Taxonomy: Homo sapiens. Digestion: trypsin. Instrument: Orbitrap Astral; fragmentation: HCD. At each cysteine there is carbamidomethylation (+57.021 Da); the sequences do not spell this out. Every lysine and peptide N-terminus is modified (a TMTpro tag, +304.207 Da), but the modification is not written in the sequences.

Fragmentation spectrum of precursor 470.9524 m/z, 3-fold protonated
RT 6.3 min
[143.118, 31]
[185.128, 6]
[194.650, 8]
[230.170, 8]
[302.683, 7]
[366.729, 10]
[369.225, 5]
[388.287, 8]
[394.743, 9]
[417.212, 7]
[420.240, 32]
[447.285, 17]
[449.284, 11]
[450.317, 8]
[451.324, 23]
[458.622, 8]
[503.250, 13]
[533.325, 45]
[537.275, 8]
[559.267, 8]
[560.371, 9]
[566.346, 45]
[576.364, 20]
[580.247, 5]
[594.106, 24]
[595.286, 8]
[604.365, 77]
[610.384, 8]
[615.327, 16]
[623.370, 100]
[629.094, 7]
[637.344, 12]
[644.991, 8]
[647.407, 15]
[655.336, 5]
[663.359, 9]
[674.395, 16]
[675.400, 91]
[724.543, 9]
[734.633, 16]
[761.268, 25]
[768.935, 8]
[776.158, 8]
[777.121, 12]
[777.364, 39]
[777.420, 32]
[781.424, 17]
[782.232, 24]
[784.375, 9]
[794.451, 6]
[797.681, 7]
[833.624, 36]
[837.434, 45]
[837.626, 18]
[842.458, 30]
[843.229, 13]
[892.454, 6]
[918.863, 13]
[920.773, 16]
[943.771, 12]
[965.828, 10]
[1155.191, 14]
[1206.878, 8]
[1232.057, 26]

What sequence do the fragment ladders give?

Neutral mass 1409.835 Da (precursor m/z 470.9524, 3+).

y series (read from the C-terminus; start 19.018, water plus a proton):
y1 451.324: +432.306 = K(+304.21)
y2 566.346: +115.022 = D
y3 623.370: +57.024 = G
From the final y ion to the full peptide (MH+): 787.47 = a stretch of undetermined residues

b series from the N-terminal end, starting value H+ (1.007):
b1 420.240: +419.233 = D with the terminal +304.21
b2 533.325: +113.085 = L/I
b3 604.365: +71.040 = A
b4 675.400: +71.035 = A

From b 675.400, y 623.370 and the neutral mass: 113.08 = L/I

DLAALGDK matches; calculated mass 1409.838 Da. Telling L from I takes more than these masses.

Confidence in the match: confident
Fragment matches: b1 at 420.240; y1 at 451.324; b2 at 533.325; y2 at 566.346; a3 at 576.364; b3 at 604.365; y3 at 623.370; a4 at 647.407; b4 at 675.400